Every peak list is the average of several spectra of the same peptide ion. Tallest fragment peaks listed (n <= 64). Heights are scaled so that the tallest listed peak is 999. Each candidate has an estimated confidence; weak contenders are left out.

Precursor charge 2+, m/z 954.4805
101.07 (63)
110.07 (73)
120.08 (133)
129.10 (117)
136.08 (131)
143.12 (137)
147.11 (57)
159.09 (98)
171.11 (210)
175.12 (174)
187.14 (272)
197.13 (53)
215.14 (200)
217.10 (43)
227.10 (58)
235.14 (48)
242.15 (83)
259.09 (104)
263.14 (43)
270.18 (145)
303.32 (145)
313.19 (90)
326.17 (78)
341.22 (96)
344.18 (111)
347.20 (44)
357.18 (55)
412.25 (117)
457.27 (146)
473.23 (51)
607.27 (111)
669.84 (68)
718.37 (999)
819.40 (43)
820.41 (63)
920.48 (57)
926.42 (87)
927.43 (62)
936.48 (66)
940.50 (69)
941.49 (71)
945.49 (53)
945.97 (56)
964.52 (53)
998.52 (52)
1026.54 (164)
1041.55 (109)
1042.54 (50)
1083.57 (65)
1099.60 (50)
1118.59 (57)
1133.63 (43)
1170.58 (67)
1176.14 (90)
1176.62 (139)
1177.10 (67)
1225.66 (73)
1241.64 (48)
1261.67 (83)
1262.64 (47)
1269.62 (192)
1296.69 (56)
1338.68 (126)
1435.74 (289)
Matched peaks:
- 175.12: y1
- 347.20: y3
- 940.50: y7
- 1041.55: y8
- 1170.58: y9
- 1241.64: y10
- 1338.68: y11
- 669.84: y11 2+
- 1435.74: y12
- 718.37: y12 2+
- 215.14: b2
- 344.18: b3
- 473.23: b4
- 197.13: b2-H2O
- 326.17: b3-H2O
- 187.14: a2
- 945.49: parent-H2O 2+
- 945.97: parent-NH3 2+
- 227.10: internal EP
- 259.09: internal EE
- 120.08: Imm-F
- 159.09: Imm-W
- 1042.54: y8 13C
Assignment: TLEEPPAETWFFLATR (high, 99%)
Modifications: none | Elemental formula: C90H130N20O26 | Theoretical neutral mass: 1906.9465 Da | Explained intensity: 48% | Protein match: DNA polymerase III subunit delta' (holB, P28631) | Location: 131-146 | Taxon: Escherichia coli

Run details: The sample is from Escherichia coli. MS2 fragmentation method: HCD.